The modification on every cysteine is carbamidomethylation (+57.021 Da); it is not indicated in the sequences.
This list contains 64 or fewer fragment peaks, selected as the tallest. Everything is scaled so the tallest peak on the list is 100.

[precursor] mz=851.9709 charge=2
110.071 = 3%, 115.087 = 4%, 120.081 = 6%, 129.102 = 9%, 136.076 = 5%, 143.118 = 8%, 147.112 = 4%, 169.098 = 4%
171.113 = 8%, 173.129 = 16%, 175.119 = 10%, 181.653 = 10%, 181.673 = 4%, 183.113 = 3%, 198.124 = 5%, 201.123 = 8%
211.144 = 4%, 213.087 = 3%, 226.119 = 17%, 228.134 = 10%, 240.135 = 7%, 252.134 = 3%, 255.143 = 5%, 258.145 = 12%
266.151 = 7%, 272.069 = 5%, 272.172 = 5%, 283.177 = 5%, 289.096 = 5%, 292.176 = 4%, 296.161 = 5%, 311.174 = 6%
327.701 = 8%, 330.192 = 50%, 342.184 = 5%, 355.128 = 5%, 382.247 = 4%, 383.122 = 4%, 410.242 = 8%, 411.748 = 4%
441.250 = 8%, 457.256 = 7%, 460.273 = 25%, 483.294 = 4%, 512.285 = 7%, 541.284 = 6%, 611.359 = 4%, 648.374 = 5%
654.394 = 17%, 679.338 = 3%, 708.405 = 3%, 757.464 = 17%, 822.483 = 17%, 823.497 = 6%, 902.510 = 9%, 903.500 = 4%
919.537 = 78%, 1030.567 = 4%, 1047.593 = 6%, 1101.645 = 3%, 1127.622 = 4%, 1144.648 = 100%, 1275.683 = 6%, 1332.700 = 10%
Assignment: TVGLGMPQPPAPTLAPR
Estimated probability: 0.99
Mods: none
Mass error: +2.1 ppm
Explained intensity: 65%
Backbone bonds with an ion: 11 of 16
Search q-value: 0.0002
Protein match: 4-hydroxy-3-methylbut-2-en-1-yl diphosphate synthase (flavodoxin) (ispG, P9WKG3)
Organism: Mycobacterium tuberculosis
Residues the ladder does not order: T1-V2, P10-A11, P12-A15
Fragment annotation: 1144.65 = y11, 919.54 = y9, 460.27 = y9²⁺, 226.12 = int. PQ, 822.48 = y8, 654.39 = y6, 173.13 = a2, 258.15 = b3, 228.13 = int. GLG, 1332.70 = y13, 175.12 = y1, 902.51 = y9-NH3, 143.12 = int. GL-CO, 201.12 = b2, 410.24 = b5-H2O, 171.11 = int. GL, 240.14 = b3-H2O, 266.15 = int. PPA, 1047.59 = y10, 1275.68 = y12, 541.28 = b6-H2O, 198.12 = int. PQ-CO, 272.17 = y2, 255.14 = y2-NH3, 169.10 = int. PA, 1030.57 = y10-NH3, 1127.62 = y11-NH3, 411.75 = y8²⁺, 708.41 = y7-NH3, 183.11 = b2-H2O

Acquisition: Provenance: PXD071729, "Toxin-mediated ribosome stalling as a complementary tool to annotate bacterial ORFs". Derived from Mycobacterium tuberculosis H37Rv. The proteins underwent trypsin digestion. Mass spectrometer used: Orbitrap Eclipse.